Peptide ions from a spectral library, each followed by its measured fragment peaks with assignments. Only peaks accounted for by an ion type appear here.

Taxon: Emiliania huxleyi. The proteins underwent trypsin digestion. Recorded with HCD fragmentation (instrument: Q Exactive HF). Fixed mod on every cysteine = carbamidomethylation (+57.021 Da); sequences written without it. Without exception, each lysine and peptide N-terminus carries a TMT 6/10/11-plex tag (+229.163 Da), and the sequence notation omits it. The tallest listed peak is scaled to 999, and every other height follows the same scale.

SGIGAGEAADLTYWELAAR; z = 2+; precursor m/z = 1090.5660
(112.0873 30) = immonium R-NH3
(136.0760 216) = immonium Y
(157.1087 53) = y1-H2O
(158.0927 190) = y1-NH3
(159.0920 246) = immonium W
(175.1192 411) = y1
(187.0717 52) = int. GE
(229.1301 121) = y2-NH3
(230.1706 999) = cleaved tag
(246.1566 45) = y2
(258.1087 111) = int. AGE
(289.2076 206) = a1
(300.1672 64) = y3-NH3
(316.1299 121) = int. WE
(317.1934 44) = y3
(317.2026 400) = b1
(330.1658 33) = int. DLT
(346.2296 160) = a2
(350.1503 34) = int. YW
(356.2133 37) = b2-H2O
(374.2241 688) = b2
(413.2496 30) = y4-NH3
(430.2774 245) = y4
(459.3134 529) = a3
(487.3080 372) = b3
(544.3302 459) = b4
(587.3738 178) = a5
(615.3675 257) = b5
(672.3891 156) = b6
(773.4369 96) = a7
(801.4315 267) = b7
(872.4679 108) = b8
(908.4601 48) = y7
(943.5034 106) = b9
(1058.5337 236) = b10
(1122.5917 238) = y9
(1565.7584 37) = y14
Estimated confidence: 0.99

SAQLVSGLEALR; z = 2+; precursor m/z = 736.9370
(102.0555 38) = immonium E
(112.0874 28) = immonium R-NH3
(158.0927 92) = y1-NH3
(175.1192 284) = y1
(230.1705 999) = cleaved tag
(271.1764 36) = y2-NH3
(289.2075 57) = a1
(317.2025 117) = b1
(359.2402 83) = y3
(388.2396 76) = b2
(516.2984 151) = b3
(601.3891 28) = a4
(629.3826 122) = b4
(728.4518 50) = b5
(872.5037 57) = b7
(957.5720 29) = y9
Estimated confidence: 0.99

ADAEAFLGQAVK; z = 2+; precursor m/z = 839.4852
(120.0812 79) = immonium F
(158.0926 28) = int. GQ-CO
(186.0875 24) = int. GQ
(201.0873 21) = int. AE
(230.1705 999) = cleaved tag
(257.1246 22) = int. GQA
(273.2126 124) = a1
(301.2076 141) = b1
(359.2499 20) = y1-NH3
(376.2760 412) = y1
(416.2345 449) = b2
(459.2750 25) = a3
(475.3446 120) = y2
(487.2719 88) = b3
(546.3817 71) = y3
(588.3193 64) = a4
(616.3145 250) = b4
(659.3569 37) = a5
(674.4406 20) = y4
(687.3514 240) = b5
(731.4620 96) = y5
(806.4254 41) = a6
(834.4203 127) = b6
(844.5468 31) = y6
(947.5047 65) = b7
(991.6152 36) = y7
(1004.5259 34) = b8
(1062.6500 25) = y8
(1132.5848 38) = b9
Estimated confidence: 0.99

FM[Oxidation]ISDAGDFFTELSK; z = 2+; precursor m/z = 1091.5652
(120.0811 244) = immonium F
(230.1705 999) = cleaved tag
(244.0932 21) = int. DAG
(349.2440 341) = a1
(376.2759 407) = y1
(377.2387 332) = b1
(460.2759 234) = b2-CH4SO
(463.3080 157) = y2
(524.2753 51) = b2
(573.3599 62) = b3-CH4SO
(576.3929 109) = y3
(660.3924 20) = b4-CH4SO
(705.4343 16) = y4
(775.4197 152) = b5-CH4SO
(846.4557 22) = b6-CH4SO
(953.5523 15) = y6
(1018.5045 94) = b8-CH4SO
(1059.5593 24) = precursor-CH4SO++
(1100.6167 49) = y7
Estimated confidence: 0.99

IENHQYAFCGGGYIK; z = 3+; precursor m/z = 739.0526
(101.0714 109) = immonium Q
(110.0717 498) = immonium H
(120.0811 188) = immonium F
(136.0759 169) = immonium Y
(230.1705 999) = cleaved tag
(264.1346 38) = int. QY-CO
(266.1249 40) = int. HQ
(292.1293 54) = int. QY
(315.2595 99) = a1
(343.2545 158) = b1
(353.1978 50) = b4-H2O++
(353.6896 101) = b4-NH3++
(362.2031 442) = b4++
(363.1663 38) = int. QYA
(376.2759 681) = y1
(417.2279 68) = b5-H2O++
(417.7187 266) = b5-NH3++
(426.2324 999) = b5++
(444.3028 54) = a2
(472.2973 323) = b2
(489.3600 236) = y2
(499.2499 70) = b6-NH3++
(507.7644 206) = b6++
(543.2829 125) = b7++
(558.3454 96) = a3
(586.3401 640) = b3
(652.4245 78) = y3
(695.4041 181) = a4
(706.3713 71) = b4-NH3
(709.4447 76) = y4
(723.3992 320) = b4
(766.4671 57) = y5
(823.4891 145) = y6
(851.4585 54) = b5
(983.5178 70) = y7
Estimated confidence: 0.99